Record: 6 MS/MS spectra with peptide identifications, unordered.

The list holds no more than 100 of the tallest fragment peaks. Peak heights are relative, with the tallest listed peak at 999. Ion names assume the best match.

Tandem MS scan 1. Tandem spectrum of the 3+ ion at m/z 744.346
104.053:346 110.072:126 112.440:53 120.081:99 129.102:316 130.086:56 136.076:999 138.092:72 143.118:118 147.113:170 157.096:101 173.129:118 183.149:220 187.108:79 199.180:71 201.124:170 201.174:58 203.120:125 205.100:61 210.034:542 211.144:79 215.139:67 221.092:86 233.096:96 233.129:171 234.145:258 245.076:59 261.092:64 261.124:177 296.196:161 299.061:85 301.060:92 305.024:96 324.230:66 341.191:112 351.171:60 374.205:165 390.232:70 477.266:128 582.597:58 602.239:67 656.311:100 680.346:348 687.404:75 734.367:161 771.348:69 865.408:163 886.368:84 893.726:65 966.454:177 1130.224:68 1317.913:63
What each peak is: 136.076 = immonium Y, 104.053 = immonium M, 129.102 = y1-H2O, 234.145 = y2, 966.454 = y9, 147.113 = y1, 865.408 = y8, 734.367 = y7, 477.266 = y5, 187.108 = y4-NH3(2+), 390.232 = y4, 130.086 = y1-NH3
Sequence: GTMEEADVLYGVTMQESGVSK, 0.90
Molecular formula: C93H151N23O36S2
Cleavages seen: 7 of 20
Order taken from the database: G1-V12, Q15-E16, G18-V19

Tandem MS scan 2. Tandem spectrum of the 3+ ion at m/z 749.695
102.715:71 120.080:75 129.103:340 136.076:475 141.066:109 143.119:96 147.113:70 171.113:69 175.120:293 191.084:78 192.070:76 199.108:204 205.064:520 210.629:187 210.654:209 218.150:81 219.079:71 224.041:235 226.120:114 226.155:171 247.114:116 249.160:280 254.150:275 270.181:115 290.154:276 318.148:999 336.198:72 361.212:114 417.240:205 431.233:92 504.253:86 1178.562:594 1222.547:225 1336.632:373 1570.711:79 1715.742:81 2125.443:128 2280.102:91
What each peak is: 318.148 = b3, 1178.562 = y9, 205.064 = b2, 136.076 = immonium Y, 1336.632 = y11, 175.120 = y1, 290.154 = a3, 254.150 = b3-CH4SO, 417.240 = y3, 199.108 = internal TP, 141.066 = b2-CH4SO, 143.119 = internal GL-CO, 431.233 = b4, 1570.711 = y13, 191.084 = internal M[Oxidation]A-CO, 219.079 = internal M[Oxidation]A, 171.113 = internal GL
Sequence: M[Oxidation]GLLVM[Oxidation]AYGTPYKEEDIER, 0.90
Molecular formula: C98H155N23O33S2
Cleavages seen: 8 of 18
Order taken from the database: M1-G2, V5-M6, A7-Y8, G9-T10, P11-D16, I17-E18

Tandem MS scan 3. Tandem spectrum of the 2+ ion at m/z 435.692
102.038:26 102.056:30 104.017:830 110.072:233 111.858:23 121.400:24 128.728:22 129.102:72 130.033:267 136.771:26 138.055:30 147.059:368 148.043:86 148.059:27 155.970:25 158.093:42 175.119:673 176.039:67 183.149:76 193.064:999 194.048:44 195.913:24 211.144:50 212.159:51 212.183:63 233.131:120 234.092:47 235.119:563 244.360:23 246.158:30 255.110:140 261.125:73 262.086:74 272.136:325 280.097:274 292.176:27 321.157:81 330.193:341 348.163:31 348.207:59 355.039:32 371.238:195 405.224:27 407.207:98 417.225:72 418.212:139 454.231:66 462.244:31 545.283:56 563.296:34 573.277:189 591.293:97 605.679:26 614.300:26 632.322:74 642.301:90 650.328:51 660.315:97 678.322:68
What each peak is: 193.064 = y1, 235.119 = b2, 330.193 = b3-H2O, 280.097 = y2, 110.072 = immonium H, 573.277 = b6-H2O, 591.293 = b6, 660.315 = b7-H2O, 262.086 = y2-H2O, 678.322 = b7, 454.231 = internal PIGGE, 348.207 = b3, 650.328 = a7, 563.296 = a6, 462.244 = b5, 102.056 = immonium E, 405.224 = b4
Sequence: HPIGGESC[+71.0371], 0.90

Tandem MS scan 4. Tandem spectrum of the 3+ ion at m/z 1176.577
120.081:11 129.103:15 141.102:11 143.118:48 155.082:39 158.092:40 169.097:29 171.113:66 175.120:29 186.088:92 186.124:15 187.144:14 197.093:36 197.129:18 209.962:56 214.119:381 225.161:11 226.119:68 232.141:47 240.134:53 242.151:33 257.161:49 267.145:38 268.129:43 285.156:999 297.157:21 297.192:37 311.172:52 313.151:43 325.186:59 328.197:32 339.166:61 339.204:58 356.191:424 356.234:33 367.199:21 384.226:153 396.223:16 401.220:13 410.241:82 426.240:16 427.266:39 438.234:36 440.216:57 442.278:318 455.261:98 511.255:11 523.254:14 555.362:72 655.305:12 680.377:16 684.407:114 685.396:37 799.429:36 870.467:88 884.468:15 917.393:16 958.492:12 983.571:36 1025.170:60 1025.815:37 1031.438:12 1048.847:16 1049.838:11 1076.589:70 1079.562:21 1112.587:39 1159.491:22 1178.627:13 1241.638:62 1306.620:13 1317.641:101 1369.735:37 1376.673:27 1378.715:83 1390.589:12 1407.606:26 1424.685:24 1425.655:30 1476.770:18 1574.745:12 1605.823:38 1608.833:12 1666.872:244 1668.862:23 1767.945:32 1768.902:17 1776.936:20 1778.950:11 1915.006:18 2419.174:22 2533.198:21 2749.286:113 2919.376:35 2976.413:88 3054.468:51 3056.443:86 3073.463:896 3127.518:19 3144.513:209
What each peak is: 285.156 = b3, 3073.463 = y28, 356.191 = internal NAVA, 214.119 = b2, 442.278 = y4, 1666.872 = y15, 3144.513 = y29, 384.226 = b4, 684.407 = y6, 2749.286 = y24, 1317.641 = y23(2+), 455.261 = b5, 186.088 = internal NA, 2976.413 = y27, 870.467 = y8, 3056.443 = y28-NH3, 555.362 = y5, 226.119 = internal APG, 171.113 = internal AV, 1241.638 = y11, 325.186 = internal VAPG, 339.204 = internal AVAP, 440.216 = internal PGAVD, 257.161 = a3, 143.118 = internal AV-CO, 232.141 = y2, 268.129 = b3-NH3, 158.092 = y1-NH3, 427.266 = a5, 1112.587 = y10, 155.082 = internal PG, 267.145 = b3-H2O, 1369.735 = y12, 197.093 = b2-NH3, 799.429 = y7, 438.234 = b5-NH3, 983.571 = y9, 2919.376 = y26, 242.151 = internal AVA, 1767.945 = y16, 328.197 = y3-NH3, 175.120 = y1, 169.097 = internal AP, 1424.685 = y25(2+), 2419.174 = y21, 297.157 = internal APGA, 2533.198 = y22, 367.199 = b4-NH3, 3127.518 = y29-NH3, 1915.006 = y17, 680.377 = b8, 884.468 = y16(2+), 186.124 = a2, 141.102 = internal AP-CO, 120.081 = immonium F
Sequence: VNAVAPGAVDTNMMNQFTPAEKEEIADEIPIGR, 0.99
Molecular formula: C151H243N41O52S2
Cleavages seen: 25 of 32
Order taken from the database: V1-N2, M13-Q16, P19-E21, P30-I31

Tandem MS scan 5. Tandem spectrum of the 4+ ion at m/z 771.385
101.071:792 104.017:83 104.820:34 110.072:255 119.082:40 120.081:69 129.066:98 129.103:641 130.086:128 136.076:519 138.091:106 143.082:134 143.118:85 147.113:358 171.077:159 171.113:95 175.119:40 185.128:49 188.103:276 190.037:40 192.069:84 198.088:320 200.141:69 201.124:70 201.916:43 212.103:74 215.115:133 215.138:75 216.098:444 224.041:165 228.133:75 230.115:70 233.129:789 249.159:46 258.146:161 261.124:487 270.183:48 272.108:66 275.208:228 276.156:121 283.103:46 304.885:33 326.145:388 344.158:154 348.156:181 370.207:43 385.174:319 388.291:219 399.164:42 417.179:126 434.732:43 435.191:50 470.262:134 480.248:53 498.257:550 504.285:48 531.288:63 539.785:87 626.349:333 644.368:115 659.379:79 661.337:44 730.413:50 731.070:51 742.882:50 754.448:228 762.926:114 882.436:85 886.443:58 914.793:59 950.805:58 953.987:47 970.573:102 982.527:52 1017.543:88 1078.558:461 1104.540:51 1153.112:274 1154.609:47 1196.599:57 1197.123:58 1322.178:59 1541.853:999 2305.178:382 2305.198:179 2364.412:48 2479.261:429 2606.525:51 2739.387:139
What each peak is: 101.071 = immonium Q, 129.103 = y1-H2O, 136.076 = immonium Y, 1078.558 = y10, 216.098 = b2, 2479.261 = y23, 326.145 = b3-H2O, 2305.178 = y21, 147.113 = y1, 198.088 = b2-H2O, 188.103 = a2, 1153.112 = y21(2+), 110.072 = immonium H, 348.156 = internal PYS, 258.146 = y2-H2O, 344.158 = b3, 2739.387 = y25, 130.086 = y1-NH3, 276.156 = y2, 1017.543 = y19(2+), 539.785 = y10(2+), 659.379 = y6, 120.081 = immonium F, 1196.599 = y22(2+), 435.191 = internal PYSS, 730.413 = y7
Sequence: NTQPYSSPC[+71.0371]AGSIFRNPLPNHAGNLVEK, 0.90

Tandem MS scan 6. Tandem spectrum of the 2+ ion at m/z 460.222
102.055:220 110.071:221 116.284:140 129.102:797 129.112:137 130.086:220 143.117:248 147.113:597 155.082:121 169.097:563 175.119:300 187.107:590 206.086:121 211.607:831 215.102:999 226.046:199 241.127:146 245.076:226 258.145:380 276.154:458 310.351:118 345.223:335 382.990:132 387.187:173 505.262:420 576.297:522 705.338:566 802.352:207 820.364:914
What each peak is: 215.102 = b2, 820.364 = y7, 129.102 = y1-H2O, 147.113 = y1, 187.107 = a2, 705.338 = y6, 576.297 = y5, 276.154 = y2, 505.262 = y4, 258.145 = y2-H2O, 245.076 = internal DE, 130.086 = y1-NH3, 102.055 = immonium E, 802.352 = y7-H2O, 387.187 = y3-NH3
Sequence: VDEATQEK, 0.99
Molecular formula: C37H62N10O17
Cleavages seen: 6 of 7
Order taken from the database: T5-Q6

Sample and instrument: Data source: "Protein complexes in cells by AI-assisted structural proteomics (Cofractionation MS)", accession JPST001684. The sample was prepared from Bacillus subtilis subsp. subtilis str. 168. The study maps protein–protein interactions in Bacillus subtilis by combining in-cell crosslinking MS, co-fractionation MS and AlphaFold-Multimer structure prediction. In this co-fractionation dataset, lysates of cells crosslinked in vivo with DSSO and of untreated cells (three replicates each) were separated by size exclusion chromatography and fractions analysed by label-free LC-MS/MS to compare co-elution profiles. enzyme=trypsin. Instrument used: Q Exactive.